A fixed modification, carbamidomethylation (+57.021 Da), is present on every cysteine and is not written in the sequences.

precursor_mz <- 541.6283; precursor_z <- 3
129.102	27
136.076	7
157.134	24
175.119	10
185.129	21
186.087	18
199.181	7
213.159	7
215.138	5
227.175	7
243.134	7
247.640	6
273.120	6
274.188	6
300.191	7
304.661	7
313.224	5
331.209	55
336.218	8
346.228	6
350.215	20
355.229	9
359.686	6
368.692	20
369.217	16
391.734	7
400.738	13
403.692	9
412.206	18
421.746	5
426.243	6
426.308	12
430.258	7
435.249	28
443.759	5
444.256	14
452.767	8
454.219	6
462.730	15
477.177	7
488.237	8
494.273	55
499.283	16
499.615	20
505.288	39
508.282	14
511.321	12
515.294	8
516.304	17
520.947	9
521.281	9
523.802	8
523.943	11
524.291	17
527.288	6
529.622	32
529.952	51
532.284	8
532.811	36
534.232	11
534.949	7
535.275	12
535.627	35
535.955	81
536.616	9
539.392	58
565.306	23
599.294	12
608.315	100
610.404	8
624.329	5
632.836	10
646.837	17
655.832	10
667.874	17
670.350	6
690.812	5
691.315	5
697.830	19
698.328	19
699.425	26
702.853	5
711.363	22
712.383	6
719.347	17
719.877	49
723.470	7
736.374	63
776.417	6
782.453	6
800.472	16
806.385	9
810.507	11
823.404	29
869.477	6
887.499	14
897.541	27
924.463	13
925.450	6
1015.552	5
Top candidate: ALKLLCTSQNYGVR
Estimated confidence: 99%
Alternative assignments: nothing close
PTMs: only the fixed ones | Theoretical neutral mass: 1621.8610 Da | Matched intensity: 62% | Backbone bonds with an ion: 13 of 13
Peak identities:
ion	m/z
y1	175.119
y2	274.188
y3	331.209
y4	494.273
y4(2+)	247.640
y5	608.315
y5(2+)	304.661
y6	736.374
y6(2+)	368.692
y7	823.404
y7(2+)	412.206
y8	924.463
y8(2+)	462.730
y10(2+)	599.294
y11(2+)	655.832
y12(2+)	719.877
y13(2+)	776.417
b2	185.129
b3	313.224
b4	426.308
b5	539.392
b6	699.425
b6(2+)	350.215
b7	800.472
b7(2+)	400.738
b8	887.499
b8(2+)	444.256
b9	1015.552
b9(2+)	508.282
b10(2+)	565.306
b11(2+)	646.837
y6-17	719.347
y7-17	806.385
y7-17(2+)	403.692
y8-17(2+)	454.219
y9-17(2+)	534.232
y12-17(2+)	711.363
b7-18	782.453
b7-18(2+)	391.734
b8-18(2+)	435.249
b9-18(2+)	499.283
a2	157.134
parent-18(3+)	535.627
parent-17(3+)	535.955
LL-28 internal	199.181
LL internal	227.175
CTSQ internal	477.177
imm. Y	136.076

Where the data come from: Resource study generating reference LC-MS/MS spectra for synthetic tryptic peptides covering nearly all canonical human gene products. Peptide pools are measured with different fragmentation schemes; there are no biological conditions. Recorded for this sample: run type: standard. Ion dissociation was performed by HCD. Source: synthetic peptides.